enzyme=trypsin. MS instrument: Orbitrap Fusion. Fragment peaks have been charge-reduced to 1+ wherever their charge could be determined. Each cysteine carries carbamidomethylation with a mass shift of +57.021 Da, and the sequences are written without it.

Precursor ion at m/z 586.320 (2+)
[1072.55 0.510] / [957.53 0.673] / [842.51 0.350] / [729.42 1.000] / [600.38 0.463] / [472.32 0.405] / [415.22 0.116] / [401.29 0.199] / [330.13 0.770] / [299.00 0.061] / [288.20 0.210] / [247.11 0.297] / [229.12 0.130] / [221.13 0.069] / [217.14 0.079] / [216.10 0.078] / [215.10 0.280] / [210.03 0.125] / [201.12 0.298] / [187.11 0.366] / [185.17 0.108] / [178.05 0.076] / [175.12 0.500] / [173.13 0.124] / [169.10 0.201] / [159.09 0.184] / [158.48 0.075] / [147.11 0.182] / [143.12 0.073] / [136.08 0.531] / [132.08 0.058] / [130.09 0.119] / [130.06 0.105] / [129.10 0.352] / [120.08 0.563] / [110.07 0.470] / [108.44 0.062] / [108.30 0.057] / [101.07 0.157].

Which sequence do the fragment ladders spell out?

Neutral mass 1170.625 Da (precursor m/z 586.320, 2+).

With water plus a proton (19.018) as the starting point, the y ladder from the C-terminus reads:
y1 175.12: +156.10 = R
y2 288.20: +113.08 = L/I
y3 401.29: +113.09 = L/I
y4 472.32: +71.03 = A
y5 600.38: +128.06 = Q
y6 729.42: +129.04 = E
y7 842.51: +113.09 = L/I
y8 957.53: +115.02 = D
y9 1072.55: +115.02 = D
Gap from the last y ion to MH+: 99.08 = V

Start at 1.007 (a proton) and follow the b series from the N-terminus:
b2 215.10: +214.09 = tentatively D + V, order unknown
b3 330.13: +115.03 = D

Peptide matched to the spectrum: VDDLEQAILR, computed mass 1170.624 Da. The ladders do not distinguish L from I.

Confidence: 0.99
Peak assignments: 729.42 y6 | 330.13 b3 | 957.53 y8 | 1072.55 y9 | 175.12 y1 | 600.38 y5 | 472.32 y4 | 187.11 a2 | 842.51 y7 | 201.12 internal DL-CO | 215.10 b2 | 288.20 y2 | 401.29 y3 | 101.07 Imm-Q | 229.12 internal DL